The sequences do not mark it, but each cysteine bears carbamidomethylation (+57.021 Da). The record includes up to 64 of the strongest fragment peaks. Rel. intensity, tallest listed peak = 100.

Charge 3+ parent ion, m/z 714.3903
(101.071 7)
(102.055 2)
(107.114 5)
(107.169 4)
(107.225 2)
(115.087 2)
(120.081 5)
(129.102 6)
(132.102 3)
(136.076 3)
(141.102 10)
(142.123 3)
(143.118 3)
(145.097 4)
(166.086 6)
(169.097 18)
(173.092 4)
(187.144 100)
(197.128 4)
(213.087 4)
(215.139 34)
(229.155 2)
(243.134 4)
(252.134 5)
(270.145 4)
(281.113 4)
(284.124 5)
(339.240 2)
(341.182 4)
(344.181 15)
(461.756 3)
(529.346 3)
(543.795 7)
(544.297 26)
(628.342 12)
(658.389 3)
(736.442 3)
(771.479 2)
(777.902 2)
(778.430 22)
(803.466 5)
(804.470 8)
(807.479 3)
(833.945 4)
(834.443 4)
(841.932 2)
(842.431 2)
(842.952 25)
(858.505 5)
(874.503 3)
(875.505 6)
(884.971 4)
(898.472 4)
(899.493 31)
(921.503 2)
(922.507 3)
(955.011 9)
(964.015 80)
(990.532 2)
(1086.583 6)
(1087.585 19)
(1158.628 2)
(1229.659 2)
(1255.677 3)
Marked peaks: 132.102 [y1 +L]; 529.346 [y4 +RQI]; 658.389 [y5 +E]; 771.479 [y6 +L]; 858.505 [y7 +S]; 1229.659 [y11]; 778.430 [y14^2+ +GLR]; 842.952 [y15^2+ +E]; 899.493 [y16^2+ +I]; 964.015 [y17^2+ +E]; 215.139 [b2 +TI]; 344.181 [b3 +E]; 884.971 [b16^2+]; 833.945 [y15-H2O^2+]; 834.443 [y15-NH3^2+]; 955.011 [y17-H2O^2+]; 197.128 [b2-H2O]; 187.144 [a2]; 243.134 [internal-IE]; 101.071 [imm Q]; 102.055 [imm E]
Ranked matches:
1. TIEIEGLRGANESLERQIL (confident, 99%)
PTMs: none; Precursor error: +0.1 ppm; Matched intensity: 61%; Taxon: Homo sapiens; Order not fixed by the main ion series: T1-I2, G6-R8, G9-E12, Q17-I18

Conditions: The biological material was derived from Homo sapiens. The sample: material: prefrontal cortex, sarkosyl-insoluble filament extract; clinical group: FTLD-TDP type C; extract: sarkosyl-insoluble, chymotrypsin digest; fraction: 3. Digestion enzyme: chymotrypsin. Acquisition: HCD on Q Exactive Plus.